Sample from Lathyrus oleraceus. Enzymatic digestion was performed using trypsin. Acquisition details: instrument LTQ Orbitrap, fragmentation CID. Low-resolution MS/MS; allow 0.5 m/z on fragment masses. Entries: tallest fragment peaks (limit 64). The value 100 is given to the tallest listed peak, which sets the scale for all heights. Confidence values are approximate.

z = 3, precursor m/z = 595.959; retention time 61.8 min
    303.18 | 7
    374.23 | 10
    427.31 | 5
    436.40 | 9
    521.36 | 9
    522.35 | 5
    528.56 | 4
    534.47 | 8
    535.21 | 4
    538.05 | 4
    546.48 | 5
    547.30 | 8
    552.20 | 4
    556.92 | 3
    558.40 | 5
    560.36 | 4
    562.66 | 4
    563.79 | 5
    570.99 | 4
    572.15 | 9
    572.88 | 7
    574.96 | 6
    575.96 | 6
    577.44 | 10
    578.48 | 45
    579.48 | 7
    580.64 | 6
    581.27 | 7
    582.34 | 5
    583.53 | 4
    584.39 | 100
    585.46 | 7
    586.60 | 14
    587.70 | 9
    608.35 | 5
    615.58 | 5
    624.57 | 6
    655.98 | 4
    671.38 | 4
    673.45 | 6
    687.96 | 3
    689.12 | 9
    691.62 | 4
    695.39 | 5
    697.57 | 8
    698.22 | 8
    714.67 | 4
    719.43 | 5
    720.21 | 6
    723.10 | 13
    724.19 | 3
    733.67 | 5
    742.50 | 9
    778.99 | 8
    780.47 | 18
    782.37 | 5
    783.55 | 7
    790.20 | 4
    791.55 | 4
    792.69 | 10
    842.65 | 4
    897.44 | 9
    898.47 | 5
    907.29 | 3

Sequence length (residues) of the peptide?
Residues: 18.

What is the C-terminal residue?
Arginine [R].

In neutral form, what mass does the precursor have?
Computed: 1784.855 Da. Method: (m/z − 1.00728) × 3.

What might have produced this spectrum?
TTTTAAAATVDSSSFAQR - 0.99

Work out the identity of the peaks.
584.39 -> y11++, 792.69 -> y16++, 374.23 -> y3, 742.50 -> b16++, 436.40 -> b10-H2O++, 521.36 -> y4, 897.44 -> y8, 547.30 -> b6, 303.18 -> y2, 898.47 -> y8 13C, 608.35 -> y5, 782.37 -> y7, 695.39 -> y6, 671.38 -> b8-H2O

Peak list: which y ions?
y2, y3, y4, y5, y6, y7, y8, y11 and y16.

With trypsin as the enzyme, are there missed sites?
None.

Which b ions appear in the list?
b6 and b16.

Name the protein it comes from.
Cysteine synthase (KIW84_033587, A0A9D4XY01, Pisum sativum), residues 34 to 51.